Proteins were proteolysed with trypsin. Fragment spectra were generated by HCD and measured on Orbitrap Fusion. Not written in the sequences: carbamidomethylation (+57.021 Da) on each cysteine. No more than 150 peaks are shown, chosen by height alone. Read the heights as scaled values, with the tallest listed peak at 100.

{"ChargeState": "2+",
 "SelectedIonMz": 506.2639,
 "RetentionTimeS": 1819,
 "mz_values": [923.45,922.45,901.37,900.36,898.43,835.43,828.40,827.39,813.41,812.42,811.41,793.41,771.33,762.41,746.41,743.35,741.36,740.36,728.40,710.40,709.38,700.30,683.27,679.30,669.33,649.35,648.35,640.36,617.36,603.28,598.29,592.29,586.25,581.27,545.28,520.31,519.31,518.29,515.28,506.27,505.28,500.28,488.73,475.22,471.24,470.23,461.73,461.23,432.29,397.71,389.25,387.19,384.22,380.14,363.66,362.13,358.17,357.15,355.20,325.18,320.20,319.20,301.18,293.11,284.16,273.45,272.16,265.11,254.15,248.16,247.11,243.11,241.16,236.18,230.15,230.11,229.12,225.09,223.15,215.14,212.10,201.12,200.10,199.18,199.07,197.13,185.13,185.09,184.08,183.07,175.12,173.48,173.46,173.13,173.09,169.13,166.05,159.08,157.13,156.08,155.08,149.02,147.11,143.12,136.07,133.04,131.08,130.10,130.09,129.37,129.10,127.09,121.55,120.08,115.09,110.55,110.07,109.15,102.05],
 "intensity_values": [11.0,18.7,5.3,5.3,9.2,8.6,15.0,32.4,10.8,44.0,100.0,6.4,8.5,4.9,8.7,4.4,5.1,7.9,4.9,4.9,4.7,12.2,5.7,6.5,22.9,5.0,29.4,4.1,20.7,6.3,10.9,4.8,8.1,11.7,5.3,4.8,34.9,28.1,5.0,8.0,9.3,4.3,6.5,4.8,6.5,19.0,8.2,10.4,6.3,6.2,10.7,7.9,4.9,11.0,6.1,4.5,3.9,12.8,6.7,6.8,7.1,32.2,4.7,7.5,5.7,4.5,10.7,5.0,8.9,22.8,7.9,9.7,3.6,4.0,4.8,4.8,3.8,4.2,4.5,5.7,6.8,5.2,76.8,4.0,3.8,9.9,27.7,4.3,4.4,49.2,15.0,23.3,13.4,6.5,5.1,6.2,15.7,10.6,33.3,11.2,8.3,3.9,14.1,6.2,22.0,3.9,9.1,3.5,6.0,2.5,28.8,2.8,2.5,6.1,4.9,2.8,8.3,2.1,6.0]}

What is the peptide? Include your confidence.
#1 LASAAQLNSH: 0.99

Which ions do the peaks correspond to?
- y(1), 156.08
- y(2), 243.11
- y(3), 357.15
- y(4), 470.23
- y(5), 598.29
- y(6), 669.33
- y(7), 740.36
- y(8), 827.39
- y(9), 898.43
- b(2), 185.13
- b(3), 272.16
- y(2)-H2O, 225.09
- y(5)-NH3, 581.27
- b(3)-H2O, 254.15
- b(4)-H2O, 325.18
- a(2), 157.13
- internal ASA-H2O, 212.10
- internal ASA, 230.11
- imm H, 110.07
- y(7) isotope, 741.36
- y(8) isotope, 828.40
Likely co-fragmented peptide: AQYESIATK [z=2] - y(1) 147.11, b(2) 200.10, y(2) 248.16, y(3) 319.20, y(5) 519.31, y(6) 648.35, y(7) 811.41